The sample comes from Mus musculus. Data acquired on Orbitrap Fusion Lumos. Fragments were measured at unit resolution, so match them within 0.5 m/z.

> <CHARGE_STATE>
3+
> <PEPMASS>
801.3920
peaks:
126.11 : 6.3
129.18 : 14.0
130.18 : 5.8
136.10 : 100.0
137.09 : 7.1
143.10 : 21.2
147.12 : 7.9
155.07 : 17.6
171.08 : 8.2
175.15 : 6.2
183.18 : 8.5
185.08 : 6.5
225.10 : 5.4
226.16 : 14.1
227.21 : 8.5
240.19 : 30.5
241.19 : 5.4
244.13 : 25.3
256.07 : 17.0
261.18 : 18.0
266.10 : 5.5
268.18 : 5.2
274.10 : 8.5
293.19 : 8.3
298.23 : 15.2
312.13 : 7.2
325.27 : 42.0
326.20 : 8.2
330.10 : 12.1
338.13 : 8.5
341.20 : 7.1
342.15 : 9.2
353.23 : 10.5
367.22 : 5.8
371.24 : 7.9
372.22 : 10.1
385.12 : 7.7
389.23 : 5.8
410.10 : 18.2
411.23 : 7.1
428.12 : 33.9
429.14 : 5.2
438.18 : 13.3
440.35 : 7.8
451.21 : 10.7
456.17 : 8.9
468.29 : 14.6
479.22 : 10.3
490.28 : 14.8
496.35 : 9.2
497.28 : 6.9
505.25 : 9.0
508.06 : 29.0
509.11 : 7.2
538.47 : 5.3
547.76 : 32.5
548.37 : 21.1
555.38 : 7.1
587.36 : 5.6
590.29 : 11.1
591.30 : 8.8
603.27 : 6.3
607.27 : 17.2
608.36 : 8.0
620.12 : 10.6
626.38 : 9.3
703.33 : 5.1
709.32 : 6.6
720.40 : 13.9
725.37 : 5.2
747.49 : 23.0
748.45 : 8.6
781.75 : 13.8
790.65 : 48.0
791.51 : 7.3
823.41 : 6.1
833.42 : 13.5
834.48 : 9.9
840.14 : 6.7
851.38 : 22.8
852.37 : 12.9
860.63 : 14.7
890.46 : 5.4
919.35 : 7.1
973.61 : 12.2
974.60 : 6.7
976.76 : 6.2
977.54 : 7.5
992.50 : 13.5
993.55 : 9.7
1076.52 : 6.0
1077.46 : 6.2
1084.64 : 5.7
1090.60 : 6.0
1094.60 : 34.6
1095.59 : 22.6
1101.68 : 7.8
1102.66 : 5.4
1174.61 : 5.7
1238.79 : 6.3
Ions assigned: 129.18 = y1-18, 143.10 = a2, 147.12 = y1, 171.08 = b2, 240.19 = b3-98, 244.13 = y2-17, 261.18 = y2, 338.13 = b3, 353.23 = b4-98, 371.24 = y3-18, 372.22 = y3-17, 389.23 = y3, 451.21 = b4, 468.29 = b5-98, 490.28 = y4, 555.38 = b6-98, 603.27 = y5, 620.12 = y11^2+, 626.38 = b7-98, 725.37 = b8-98, 747.49 = y7, 748.45 = y7 13C, 790.65 = y14^2+, 823.41 = b8, 840.14 = y15^2+, 851.38 = b17-98^2+, 860.63 = y8, 973.61 = y9, 974.60 = y9 13C, 976.76 = y18^2+, 1084.64 = y10-17, 1101.68 = y10, 1102.66 = y10 13C, 1238.79 = y11
Peptide: GLS(+79.97)LDSAVPEDHQLLGSLTQNK
Confidence: 99%
Mods: phosphorylation on S3; Molecular formula: C99H165N28O39P; Monoisotopic mass: 2401.1526 Da; Precursor mass error: +0.6 ppm; Matched intensity: 34%; Backbone bonds with an ion: 15 of 21; Observed mass: 2401.154 Da